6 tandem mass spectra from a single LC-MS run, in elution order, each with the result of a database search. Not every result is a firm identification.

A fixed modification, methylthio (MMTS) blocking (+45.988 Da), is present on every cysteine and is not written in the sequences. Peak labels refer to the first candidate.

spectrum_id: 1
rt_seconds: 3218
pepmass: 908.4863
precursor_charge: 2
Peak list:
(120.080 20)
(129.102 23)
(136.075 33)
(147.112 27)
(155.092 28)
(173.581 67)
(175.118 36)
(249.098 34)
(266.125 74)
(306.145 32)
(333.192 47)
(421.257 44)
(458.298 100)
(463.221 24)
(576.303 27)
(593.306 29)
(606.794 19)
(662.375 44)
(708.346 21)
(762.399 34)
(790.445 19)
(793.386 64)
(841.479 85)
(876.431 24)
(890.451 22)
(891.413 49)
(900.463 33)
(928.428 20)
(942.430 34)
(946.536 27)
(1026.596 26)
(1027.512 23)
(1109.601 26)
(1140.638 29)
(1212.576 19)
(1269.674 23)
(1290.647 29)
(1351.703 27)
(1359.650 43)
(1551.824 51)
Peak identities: y1 (175.118); y7 (841.479); y9 (1026.596); y10 (1140.638); y11 (1269.674); b3 (306.145); Imm-Y (136.075)
Rank 1: AAYLQENGKPLDEVLR
Confidence in the match: very likely, 90%
Elemental formula: C80H130N22O26
Taxon: Mus musculus
Neutral mass: 1814.958 Da
Probable co-eluting peptide: HQSLGGQYGVQGFPTIK [z=2] - y1 (147.112); b2 (266.125); y4 (458.298); b7 (708.346); y7 (790.445); b9 (928.428); y9 (946.536); y10 (1109.601); b12 (1212.576); y13 (1351.703); b13 (1359.650); y15 (1551.824)

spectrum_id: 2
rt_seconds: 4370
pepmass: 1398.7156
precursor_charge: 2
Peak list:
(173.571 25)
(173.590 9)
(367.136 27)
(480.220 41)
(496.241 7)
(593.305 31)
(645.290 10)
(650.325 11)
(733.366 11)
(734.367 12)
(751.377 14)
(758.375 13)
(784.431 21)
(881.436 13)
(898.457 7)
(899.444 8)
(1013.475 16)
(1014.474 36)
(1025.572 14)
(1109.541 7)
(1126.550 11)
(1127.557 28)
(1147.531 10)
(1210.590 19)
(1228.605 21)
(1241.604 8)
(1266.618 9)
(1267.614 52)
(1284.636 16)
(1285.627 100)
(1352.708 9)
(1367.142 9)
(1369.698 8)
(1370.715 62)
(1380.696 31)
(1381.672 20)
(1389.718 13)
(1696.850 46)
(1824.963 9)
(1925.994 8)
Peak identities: y7 (784.431); y9 (1025.572); y13 (1369.698); y16 (1696.850); y18 (1925.994); b6 (645.290); b7 (758.375); b5-H2O (496.241); precursor-H2O++ (1389.718)
Rank 1: EVLGDMLLTKPTEASADQLPSPSQLR
Confidence in the match: very likely, 90%
Elemental formula: C120H202N32O42S
Taxon: Mus musculus
Neutral mass: 2795.417 Da

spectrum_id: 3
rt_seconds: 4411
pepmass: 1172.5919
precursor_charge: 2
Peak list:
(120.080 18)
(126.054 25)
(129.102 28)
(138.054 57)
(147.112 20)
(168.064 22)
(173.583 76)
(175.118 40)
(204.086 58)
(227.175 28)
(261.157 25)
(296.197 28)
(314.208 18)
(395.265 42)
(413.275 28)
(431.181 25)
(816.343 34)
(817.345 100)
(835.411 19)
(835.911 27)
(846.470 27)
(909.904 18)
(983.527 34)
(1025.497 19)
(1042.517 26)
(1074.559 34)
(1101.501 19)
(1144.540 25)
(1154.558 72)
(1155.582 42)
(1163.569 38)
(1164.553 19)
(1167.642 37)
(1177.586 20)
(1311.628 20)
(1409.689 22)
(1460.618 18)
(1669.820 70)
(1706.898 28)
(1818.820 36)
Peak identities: y1 (147.112); y2 (261.157); y8 (846.470); y9 (983.527); y15 (1669.820); y15++ (835.411); y16 (1818.820); y16++ (909.904); b2 (227.175); b3 (314.208); b4 (413.275); b19++ (1042.517); y1-H2O (129.102); b3-H2O (296.197); b4-H2O (395.265); precursor-H2O++ (1163.569); y15++ isotope (835.911)
Rank 1: LLSVLCPEESMIHSSAQIVNK
Confidence in the match: very likely, 90%
Elemental formula: C100H170N26O32S3
Taxon: Mus musculus
Neutral mass: 2343.169 Da

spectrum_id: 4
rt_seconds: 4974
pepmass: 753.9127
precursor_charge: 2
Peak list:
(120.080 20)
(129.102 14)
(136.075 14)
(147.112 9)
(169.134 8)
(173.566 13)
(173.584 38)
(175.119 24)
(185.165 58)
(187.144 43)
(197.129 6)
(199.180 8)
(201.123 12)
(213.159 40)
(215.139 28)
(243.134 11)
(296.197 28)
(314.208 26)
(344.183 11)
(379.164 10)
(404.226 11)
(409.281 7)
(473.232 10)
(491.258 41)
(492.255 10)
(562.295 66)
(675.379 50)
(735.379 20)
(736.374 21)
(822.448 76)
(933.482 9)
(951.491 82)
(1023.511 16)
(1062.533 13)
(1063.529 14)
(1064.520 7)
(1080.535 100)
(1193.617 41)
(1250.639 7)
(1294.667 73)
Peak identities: y1 (175.119); y3 (404.226); y4 (491.258); y5 (562.295); y6 (675.379); y7 (822.448); y8 (951.491); y9 (1080.535); y10 (1193.617); y11 (1294.667); b2 (213.159); b3 (314.208); y8-H2O (933.482); b3-H2O (296.197); b4-H2O (409.281); a2 (185.165); internal-TL-CO (187.144); internal-TL-H2O (197.129); internal-VT (201.123); internal-TL (215.139); internal-LE (243.134); internal-TLE (344.183); Imm-F (120.080)
Rank 1: LVTLEEFLASTQR
Confidence in the match: near certain, 99%
Elemental formula: C67H111N17O22
Taxon: Mus musculus
Neutral mass: 1505.811 Da

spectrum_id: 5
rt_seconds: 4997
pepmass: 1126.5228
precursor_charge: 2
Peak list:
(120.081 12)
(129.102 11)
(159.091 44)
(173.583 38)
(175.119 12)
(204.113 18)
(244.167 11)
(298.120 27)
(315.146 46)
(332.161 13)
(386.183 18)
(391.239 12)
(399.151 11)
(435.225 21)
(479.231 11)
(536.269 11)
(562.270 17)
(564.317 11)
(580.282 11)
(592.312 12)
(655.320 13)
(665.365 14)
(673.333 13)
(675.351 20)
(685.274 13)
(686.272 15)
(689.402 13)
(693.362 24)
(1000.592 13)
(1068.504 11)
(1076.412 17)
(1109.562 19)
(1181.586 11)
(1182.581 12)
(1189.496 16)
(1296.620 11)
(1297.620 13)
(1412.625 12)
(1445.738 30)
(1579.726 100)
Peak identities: y3 (391.239); y6 (689.402); y9 (1068.504); y10 (1181.586); y11 (1296.620); y14 (1579.726); b2 (315.146); b3 (386.183); b6 (673.333); y1-H2O (129.102); b2-NH3 (298.120); b6-H2O (655.320); internal-PADD (399.151); Imm-W (159.091); y10 isotope (1182.581); y11 isotope (1297.620)
Rank 1: WQASSLPADDLCTENAIMLK
Confidence in the match: very likely, 90%
Elemental formula: C96H154N24O32S3
Taxon: Mus musculus
Neutral mass: 2251.031 Da

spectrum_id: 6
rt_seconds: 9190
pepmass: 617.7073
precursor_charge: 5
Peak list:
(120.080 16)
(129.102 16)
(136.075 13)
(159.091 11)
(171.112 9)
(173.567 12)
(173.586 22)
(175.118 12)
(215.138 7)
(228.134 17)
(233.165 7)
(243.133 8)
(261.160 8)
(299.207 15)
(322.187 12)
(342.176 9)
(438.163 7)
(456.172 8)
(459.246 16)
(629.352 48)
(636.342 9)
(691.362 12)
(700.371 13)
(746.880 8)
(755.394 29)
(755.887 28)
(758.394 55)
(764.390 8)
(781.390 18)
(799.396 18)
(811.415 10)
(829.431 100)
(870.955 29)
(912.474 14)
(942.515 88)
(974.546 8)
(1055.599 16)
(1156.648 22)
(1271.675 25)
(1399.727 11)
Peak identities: y1 (175.118); b3 (342.176); b8 (811.415); b13 (1399.727); b13++ (700.371); b13-H2O++ (691.362); Imm-F (120.080)
Rank 1: FPPMAVPAHKHVSGFSSSLRSSSGEAGGGSR
Confidence in the match: toss-up, 60%
Neutral mass: 3083.500 Da

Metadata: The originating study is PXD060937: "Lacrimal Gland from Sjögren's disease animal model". The sample was taken from Mus musculus. The sample: material: lacrimal gland; strain: NOR/LtJ (NOD-derived); health: Sjögren's disease model (dry eye); time: 38 weeks of age; extract: urea lysate, S-Trap tryptic digest. The sample was digested using trypsin. Setup: Orbitrap Fusion ETD, HCD.